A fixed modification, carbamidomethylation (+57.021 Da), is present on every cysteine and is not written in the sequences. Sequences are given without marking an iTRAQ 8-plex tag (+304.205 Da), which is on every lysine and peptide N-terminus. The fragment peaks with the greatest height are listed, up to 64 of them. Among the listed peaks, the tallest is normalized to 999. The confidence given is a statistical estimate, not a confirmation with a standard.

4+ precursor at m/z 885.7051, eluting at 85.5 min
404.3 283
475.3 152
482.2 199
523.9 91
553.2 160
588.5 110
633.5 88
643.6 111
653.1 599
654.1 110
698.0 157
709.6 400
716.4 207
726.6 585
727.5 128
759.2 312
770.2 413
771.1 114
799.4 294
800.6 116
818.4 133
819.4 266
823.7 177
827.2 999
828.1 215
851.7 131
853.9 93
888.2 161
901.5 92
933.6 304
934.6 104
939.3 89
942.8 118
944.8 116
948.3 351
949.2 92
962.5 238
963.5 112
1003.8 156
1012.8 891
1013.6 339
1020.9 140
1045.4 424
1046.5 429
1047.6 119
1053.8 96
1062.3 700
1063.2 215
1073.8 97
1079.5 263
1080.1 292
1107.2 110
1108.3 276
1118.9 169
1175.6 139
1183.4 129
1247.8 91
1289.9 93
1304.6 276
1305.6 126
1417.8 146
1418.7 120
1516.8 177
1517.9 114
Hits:
- VAGTGEGGLEELVEELNSGKVM[Oxidation]YAFCR: confident, 99%
Modifications: oxidation on M22 | Error: +0.4 ppm | Backbone bonds with an ion: 20 of 26 | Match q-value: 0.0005 | Protein: Drebrin-like protein (Dbnl, Q9JHL4) | Order not fixed by the main ion series: G3-T4, G5-E6, V21-M22, F25-R27
Fragment ions:
ion	m/z
b1	404.3
b2	475.3
y3	482.2
y4	553.2
b4	633.5
b11++	653.1
y8++	698.0
b12++	709.6
y5	716.4
y9++	726.6
b13++	759.2
y10++	770.2
b6	819.4
b14++	823.7
y11++	827.2
b15++	888.2
b8	933.6
b8 isotope	934.6
y13++	948.3
y7	962.5
y7 isotope	963.5
y14++	1012.8
b18++	1045.4
b9 or y26+++	1046.5
y15++	1062.3
b19++	1073.8
y16++	1118.9
b10	1175.6
y17++	1183.4
y18++	1247.8
b20++	1289.9
b11	1304.6
b11 isotope	1305.6
b12	1417.8
b12 isotope	1418.7
b13	1516.8
b13 isotope	1517.9

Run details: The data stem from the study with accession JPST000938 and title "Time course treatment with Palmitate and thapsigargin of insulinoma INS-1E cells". Organism of origin: Rattus rattus. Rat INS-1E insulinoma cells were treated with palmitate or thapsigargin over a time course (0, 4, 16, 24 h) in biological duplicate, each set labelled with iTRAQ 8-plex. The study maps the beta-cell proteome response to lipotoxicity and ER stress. Recorded for this sample: material: INS-1E insulinoma cells; strain: INS-1E. The peptides result from digestion with trypsin. The spectra come from LTQ Orbitrap Velos, and fragmentation was by CID. Fragments were measured at unit resolution, so match them within 0.5 m/z.